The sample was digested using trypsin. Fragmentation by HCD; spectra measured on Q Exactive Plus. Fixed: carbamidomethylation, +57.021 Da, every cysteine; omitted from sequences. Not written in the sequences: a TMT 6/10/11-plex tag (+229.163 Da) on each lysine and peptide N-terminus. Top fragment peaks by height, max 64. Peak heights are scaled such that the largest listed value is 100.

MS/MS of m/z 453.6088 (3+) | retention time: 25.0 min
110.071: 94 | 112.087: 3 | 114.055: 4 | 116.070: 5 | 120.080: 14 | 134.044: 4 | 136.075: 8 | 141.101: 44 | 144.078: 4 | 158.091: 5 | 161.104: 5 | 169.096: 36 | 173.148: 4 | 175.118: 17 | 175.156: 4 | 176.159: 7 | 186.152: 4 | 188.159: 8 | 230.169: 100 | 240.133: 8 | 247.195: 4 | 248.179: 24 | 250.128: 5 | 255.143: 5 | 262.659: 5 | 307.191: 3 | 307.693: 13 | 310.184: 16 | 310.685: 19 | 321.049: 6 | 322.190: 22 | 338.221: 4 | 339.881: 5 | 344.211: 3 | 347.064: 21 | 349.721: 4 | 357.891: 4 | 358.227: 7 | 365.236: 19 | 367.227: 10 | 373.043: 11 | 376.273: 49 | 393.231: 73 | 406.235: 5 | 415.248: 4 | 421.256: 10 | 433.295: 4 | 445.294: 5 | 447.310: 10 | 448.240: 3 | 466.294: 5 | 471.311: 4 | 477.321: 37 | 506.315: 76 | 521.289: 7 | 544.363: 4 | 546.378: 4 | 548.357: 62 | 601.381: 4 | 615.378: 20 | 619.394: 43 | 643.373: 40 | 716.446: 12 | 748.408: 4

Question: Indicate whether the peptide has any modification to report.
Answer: Negative.

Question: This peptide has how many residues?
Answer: 8 residues in total.

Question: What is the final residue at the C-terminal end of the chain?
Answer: Lysine, K.

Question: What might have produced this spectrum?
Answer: YIHPAATK (99%)

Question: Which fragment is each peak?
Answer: 110.071 = imm H | 136.075 = imm Y | 141.101 = int. PA-CO | 169.096 = int. PA | 230.169 = tag ion | 240.133 = int. PAA | 322.190 = b(3)++ | 349.721 = y(5)-H2O++ | 365.236 = a(1)+ | 376.273 = y(1)+ | 393.231 = b(1)+ | 406.235 = b(5)++ | 477.321 = y(2)+ | 506.315 = b(2)+ | 548.357 = y(3)+ | 601.381 = y(4)-H2O+ | 615.378 = a(3)+ | 619.394 = y(4)+ | 643.373 = b(3)+ | 716.446 = y(5)+

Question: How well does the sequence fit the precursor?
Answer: Against the calculated m/z of 453.6114, the error is -5.7 ppm.